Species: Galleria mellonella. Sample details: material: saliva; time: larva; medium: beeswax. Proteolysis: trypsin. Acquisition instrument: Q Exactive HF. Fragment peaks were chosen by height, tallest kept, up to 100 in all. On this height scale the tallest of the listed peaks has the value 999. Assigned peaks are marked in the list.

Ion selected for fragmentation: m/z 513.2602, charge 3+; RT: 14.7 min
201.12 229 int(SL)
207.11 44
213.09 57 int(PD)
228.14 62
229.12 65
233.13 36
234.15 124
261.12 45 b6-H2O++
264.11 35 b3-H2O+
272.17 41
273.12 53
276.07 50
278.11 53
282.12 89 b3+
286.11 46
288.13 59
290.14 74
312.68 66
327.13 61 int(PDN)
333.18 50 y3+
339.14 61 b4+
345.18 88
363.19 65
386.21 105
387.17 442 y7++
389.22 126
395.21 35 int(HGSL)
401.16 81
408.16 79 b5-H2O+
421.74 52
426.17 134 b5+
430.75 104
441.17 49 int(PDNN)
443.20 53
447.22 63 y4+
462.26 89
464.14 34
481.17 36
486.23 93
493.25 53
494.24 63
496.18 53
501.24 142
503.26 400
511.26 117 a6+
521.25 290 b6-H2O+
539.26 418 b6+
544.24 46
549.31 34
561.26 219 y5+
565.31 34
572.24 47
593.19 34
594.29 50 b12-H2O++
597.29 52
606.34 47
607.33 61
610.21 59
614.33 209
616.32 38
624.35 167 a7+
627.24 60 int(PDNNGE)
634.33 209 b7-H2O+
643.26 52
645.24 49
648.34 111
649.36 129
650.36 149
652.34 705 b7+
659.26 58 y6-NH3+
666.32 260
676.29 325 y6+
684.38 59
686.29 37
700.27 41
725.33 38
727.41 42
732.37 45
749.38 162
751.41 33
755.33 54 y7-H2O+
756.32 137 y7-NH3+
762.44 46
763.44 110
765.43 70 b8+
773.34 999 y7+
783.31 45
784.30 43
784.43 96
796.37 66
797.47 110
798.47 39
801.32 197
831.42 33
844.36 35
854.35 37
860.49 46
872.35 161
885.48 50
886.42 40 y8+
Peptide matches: {"SGHGSLLLPDNNGEK": 0.99}
Formula: C64H104N20O24; Calculated mass: 1536.7532 Da; Share of listed intensity explained: 50%; Cleavages seen: 10 of 14; Taxon: Galleria mellonella; Precursor neutral mass: 1536.759 Da; Order taken from the database: S1-H3, G13-K15